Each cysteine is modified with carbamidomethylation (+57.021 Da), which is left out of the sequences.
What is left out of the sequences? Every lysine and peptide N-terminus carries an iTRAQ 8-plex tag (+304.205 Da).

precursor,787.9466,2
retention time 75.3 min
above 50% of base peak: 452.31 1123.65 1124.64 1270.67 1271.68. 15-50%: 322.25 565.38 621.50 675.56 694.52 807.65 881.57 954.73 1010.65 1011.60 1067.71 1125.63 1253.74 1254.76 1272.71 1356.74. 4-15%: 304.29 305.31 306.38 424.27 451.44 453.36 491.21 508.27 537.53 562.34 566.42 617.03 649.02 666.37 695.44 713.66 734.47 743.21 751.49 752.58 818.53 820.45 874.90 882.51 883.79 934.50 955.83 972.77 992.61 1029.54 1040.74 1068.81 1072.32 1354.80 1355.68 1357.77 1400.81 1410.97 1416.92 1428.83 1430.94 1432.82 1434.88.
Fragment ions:
322.25  y(2)
451.44  y(3)
508.27  y(4)
621.50  y(5)
881.57  y(7)
1010.65  y(8)
1123.65  y(9)
562.34  y(9)²⁺
452.31  b(1)
565.38  b(2)
694.52  b(3)
807.65  b(4)
954.73  b(5)
1067.71  b(6)
1253.74  b(8)
1400.81  b(9)
304.29  y(2)-H2O
305.31  y(2)-NH3
491.21  y(4)-NH3
751.49  y(6)-NH3
992.61  y(8)-H2O
424.27  a(1)
537.53  a(2)
666.37  a(3)
453.36  b(1) isotope
566.42  b(2) isotope
695.44  b(3) isotope
882.51  y(7) isotope
955.83  b(5) isotope
1011.60  y(8) isotope
1068.81  b(6) isotope
1254.76  b(8) isotope
Match: FLELFLGEFR (0.99)
PTMs: only the fixed ones; Molecular formula: C70[13C]7H115N16[15N]O18; Calculated mass: 1573.8811 Da; Error: -1.6 ppm; Share of listed intensity explained: 55%; Bond coverage: 9 of 9; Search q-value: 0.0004; Residues whose order the peaks leave open: none

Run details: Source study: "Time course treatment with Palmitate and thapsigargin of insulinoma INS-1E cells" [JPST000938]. Sample origin: Rattus rattus. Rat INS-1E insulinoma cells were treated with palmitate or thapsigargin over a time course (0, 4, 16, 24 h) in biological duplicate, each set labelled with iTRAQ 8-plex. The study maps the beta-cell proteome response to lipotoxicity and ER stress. Recorded for this sample: material: INS-1E insulinoma cells; strain: INS-1E. Protein digestion was performed with trypsin. Recorded with CID fragmentation (instrument: LTQ Orbitrap Velos). Fragment tolerance: 0.5 m/z.